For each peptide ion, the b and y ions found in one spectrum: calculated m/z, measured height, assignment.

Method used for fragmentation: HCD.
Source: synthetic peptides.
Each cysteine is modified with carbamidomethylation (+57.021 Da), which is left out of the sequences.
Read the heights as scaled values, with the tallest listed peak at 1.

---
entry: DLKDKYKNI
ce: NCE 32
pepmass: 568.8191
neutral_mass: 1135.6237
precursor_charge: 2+
peak_mz: [132.102,229.118,246.145,357.213,374.240,390.716,446.250,454.764,472.240,503.272,511.306,537.303,600.335,665.398,763.398,780.425,891.493,908.520,1005.536]
int: [0.121,0.569,0.431,0.172,0.276,0.017,0.828,1.000,0.379,0.500,0.672,0.310,0.190,0.310,0.552,0.862,0.517,0.586,0.052]
ion: ["y1","b2","y2","b3","y3","y6²⁺","b7²⁺","y7²⁺","b4","b8²⁺","y8²⁺","y4","b5","y5","b6","y6","b7","y7","b8"]

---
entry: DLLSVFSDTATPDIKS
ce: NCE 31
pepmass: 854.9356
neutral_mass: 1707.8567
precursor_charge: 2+
peak_mz: [229.118,234.145,342.202,347.229,429.234,462.256,528.303,559.309,660.356,675.371,731.393,832.441,947.468,978.478,1034.500,1181.568,1280.637,1367.669]
int: [0.910,0.310,0.370,0.200,0.250,0.050,0.070,1.000,0.280,0.050,0.120,0.190,0.170,0.030,0.410,0.880,0.170,0.300]
ion: ["b2","y2","b3","y3","b4","y4","b5","y5","y6","b6","y7","y8","y9","b9","y10","y11","y12","y13"]

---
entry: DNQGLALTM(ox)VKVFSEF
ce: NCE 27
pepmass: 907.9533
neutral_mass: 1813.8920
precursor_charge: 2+
peak_mz: [166.086,230.077,295.129,358.136,382.161,415.157,528.241,529.229,594.308,599.278,628.298,643.842,644.336,712.362,717.376,756.393,760.893,793.418,813.410,825.414,855.461,960.445,1002.496,1059.514,1103.544,1187.609,1216.628,1286.677,1287.665,1400.749,1433.746,1457.771]
int: [0.230,0.250,0.170,0.370,0.340,0.940,0.550,0.270,0.050,0.490,0.080,0.120,0.060,0.310,0.070,0.730,0.090,0.200,0.150,0.140,0.380,0.090,0.410,0.240,1.000,0.050,0.640,0.290,0.870,0.120,0.200,0.180]
ion: ["y1","b2","y2","b3","y3","b4","b5","y4","b11²⁺","b6","y5","b12²⁺","y11²⁺","b7","b13²⁺","y6","b14²⁺","y14²⁺","b8","b15²⁺","y7","b9","y8","b10","y9","b11","y10","b12","y11","y12","b13","y13"]

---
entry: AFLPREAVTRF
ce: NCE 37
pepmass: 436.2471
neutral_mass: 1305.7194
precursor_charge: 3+
peak_mz: [166.086,219.113,322.187,357.700,423.235,439.746,488.272,522.303,544.814,593.341,618.348,714.393,722.383]
int: [0.090,0.230,0.020,0.020,0.060,0.040,0.930,0.060,1.000,0.110,0.240,0.050,0.200]
ion: ["y1","b2","y2","b6²⁺","y3","y7²⁺","y8²⁺","y4","y9²⁺","y5","y10²⁺","b6","y6"]

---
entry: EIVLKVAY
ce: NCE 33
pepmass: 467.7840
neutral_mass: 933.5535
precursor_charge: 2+
peak_mz: [182.081,243.134,253.118,297.186,342.202,346.721,352.187,455.286,480.282,593.366,682.450,692.434,753.487]
int: [0.970,0.400,0.270,0.020,0.080,0.120,0.120,0.020,1.000,0.950,0.030,0.360,0.020]
ion: ["y1","b2","y2","y5²⁺","b3","y6²⁺","y3","b4","y4","y5","b6","y6","b7"]